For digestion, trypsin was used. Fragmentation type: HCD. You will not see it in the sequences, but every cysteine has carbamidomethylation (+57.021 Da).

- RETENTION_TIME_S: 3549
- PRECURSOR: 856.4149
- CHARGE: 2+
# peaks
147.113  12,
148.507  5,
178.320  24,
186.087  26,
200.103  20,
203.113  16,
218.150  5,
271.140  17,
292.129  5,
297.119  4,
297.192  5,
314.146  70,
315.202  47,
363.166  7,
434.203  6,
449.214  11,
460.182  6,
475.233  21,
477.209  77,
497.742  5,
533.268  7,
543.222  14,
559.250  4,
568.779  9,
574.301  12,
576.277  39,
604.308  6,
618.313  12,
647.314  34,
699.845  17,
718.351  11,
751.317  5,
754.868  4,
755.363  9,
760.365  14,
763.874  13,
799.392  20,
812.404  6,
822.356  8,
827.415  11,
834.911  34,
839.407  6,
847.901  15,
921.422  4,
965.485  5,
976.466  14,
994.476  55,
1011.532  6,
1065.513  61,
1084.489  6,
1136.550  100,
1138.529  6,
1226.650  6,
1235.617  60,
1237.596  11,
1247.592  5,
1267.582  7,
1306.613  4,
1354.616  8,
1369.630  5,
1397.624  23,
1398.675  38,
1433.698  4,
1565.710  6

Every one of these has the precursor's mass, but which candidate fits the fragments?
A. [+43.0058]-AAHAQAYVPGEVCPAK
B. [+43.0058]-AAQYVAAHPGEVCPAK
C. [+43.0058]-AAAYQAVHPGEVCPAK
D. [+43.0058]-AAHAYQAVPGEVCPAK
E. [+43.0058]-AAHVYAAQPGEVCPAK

B

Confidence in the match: highly likely, 90%
Assigned peaks: y11 (1136.55) | b4 (477.21) | b3 (314.15) | y10 (1065.51) | y12 (1235.62) | y9 (994.48) | y3 (315.20) | b5 (576.28) | y13 (1398.68) | b6 (647.31) | b2 (186.09) | b13 (1397.62) | y4 (475.23) | AQ internal (200.10) | y15++ (799.39) | y13++ (699.85) | precursor-NH3++ (847.90) | y7 (760.37) | PGEVC internal (543.22) | y9-H2O (976.47) | y14++ (763.87) | y12++ (618.31) | y5 (574.30) | y1 (147.11) | a4 (449.21) | b7 (718.35) | b12 (1237.60) | y14-NH3++ (755.36) | y11++ (568.78) | AQY internal (363.17) | b11 (1138.53) | b15 (1565.71) | b4-NH3 (460.18) | y8-H2O (839.41) | y9++ (497.74) | y2 (218.15) | y3-H2O (297.19) | a13 (1369.63) | QY internal (292.13) | b5-NH3 (559.25) | y14-H2O++ (754.87) | b3-NH3 (297.12)